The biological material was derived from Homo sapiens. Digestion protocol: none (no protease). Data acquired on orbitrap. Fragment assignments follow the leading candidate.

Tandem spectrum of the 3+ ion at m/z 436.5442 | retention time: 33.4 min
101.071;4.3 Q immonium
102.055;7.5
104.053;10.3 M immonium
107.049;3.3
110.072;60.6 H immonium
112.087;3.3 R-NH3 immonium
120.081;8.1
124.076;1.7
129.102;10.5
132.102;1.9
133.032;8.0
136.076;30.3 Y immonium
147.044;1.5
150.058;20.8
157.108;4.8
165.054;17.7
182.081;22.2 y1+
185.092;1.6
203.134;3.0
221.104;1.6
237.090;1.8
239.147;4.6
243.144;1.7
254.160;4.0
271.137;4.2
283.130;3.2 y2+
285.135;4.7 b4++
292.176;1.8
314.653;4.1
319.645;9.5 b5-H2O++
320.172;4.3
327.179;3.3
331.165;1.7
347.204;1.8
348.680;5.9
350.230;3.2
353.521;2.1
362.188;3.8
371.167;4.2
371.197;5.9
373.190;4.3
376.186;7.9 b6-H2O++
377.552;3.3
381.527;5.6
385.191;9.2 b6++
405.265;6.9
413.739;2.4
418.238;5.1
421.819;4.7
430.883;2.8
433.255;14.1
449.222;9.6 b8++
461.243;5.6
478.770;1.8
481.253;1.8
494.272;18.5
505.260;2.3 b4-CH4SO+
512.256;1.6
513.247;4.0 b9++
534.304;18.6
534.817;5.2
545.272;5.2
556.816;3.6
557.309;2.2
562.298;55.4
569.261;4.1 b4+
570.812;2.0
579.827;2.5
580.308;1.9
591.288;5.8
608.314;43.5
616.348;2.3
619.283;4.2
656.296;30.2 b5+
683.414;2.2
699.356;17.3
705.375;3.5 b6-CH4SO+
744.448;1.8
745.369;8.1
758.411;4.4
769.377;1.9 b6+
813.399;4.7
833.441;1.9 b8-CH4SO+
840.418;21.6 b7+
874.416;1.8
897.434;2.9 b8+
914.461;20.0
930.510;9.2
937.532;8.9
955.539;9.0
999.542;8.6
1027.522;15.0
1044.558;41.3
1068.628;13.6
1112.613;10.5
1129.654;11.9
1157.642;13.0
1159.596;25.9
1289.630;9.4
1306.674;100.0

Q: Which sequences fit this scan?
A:
1. RM[Oxidation]QHSLAGQTY (prob. 0.99)
Another precursor seems to contribute: RYIEHNARTF (3+, m/z 436.23): 320.172: b2+, 433.255: b3+, 494.272: y4+, 562.298: b4+, 608.314: y5+, 699.356: b5+, 745.369: y6+, 813.399: b6+, 874.416: y7+